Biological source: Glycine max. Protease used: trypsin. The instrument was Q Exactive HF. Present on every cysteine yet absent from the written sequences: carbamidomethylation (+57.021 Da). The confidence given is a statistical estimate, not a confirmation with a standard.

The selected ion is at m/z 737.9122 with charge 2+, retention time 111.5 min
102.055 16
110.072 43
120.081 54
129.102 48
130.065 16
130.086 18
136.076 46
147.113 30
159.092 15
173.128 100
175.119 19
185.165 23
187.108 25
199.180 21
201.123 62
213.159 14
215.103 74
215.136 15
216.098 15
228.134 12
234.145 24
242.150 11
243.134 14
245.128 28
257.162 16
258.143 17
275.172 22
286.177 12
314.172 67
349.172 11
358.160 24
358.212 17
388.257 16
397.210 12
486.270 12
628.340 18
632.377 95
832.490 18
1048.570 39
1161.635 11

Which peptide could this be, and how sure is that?
VDVLSESLPFIQK
Estimated confidence: confident, 99%
Alternative assignments: -

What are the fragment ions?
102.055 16 immonium E
110.072 43 ?
120.081 54 immonium F
129.102 48 y(1)-H2O
130.065 16 ?
130.086 18 y(1)-NH3
136.076 46 ?
147.113 30 y(1)
159.092 15 ?
173.128 100 internal LS-CO
175.119 19 ?
185.165 23 internal VL-CO
187.108 25 a(2)
199.180 21 ?
201.123 62 internal LS
213.159 14 internal VL
215.103 74 b(2)
215.136 15 ?
216.098 15 ?
228.134 12 ?
234.145 24 ?
242.150 11 internal IQ
243.134 14 ?
245.128 28 internal PF
257.162 16 y(2)-H2O
258.143 17 y(2)-NH3
275.172 22 y(2)
286.177 12 a(3)
314.172 67 b(3)
349.172 11 ?
358.160 24 ?
358.212 17 internal LPF
388.257 16 y(3)
397.210 12 ?
486.270 12 internal PFIQ
628.340 18 ?
632.377 95 y(5)
832.490 18 y(7)
1048.570 39 y(9)
1161.635 11 y(10)

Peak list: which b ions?
b2 and b3.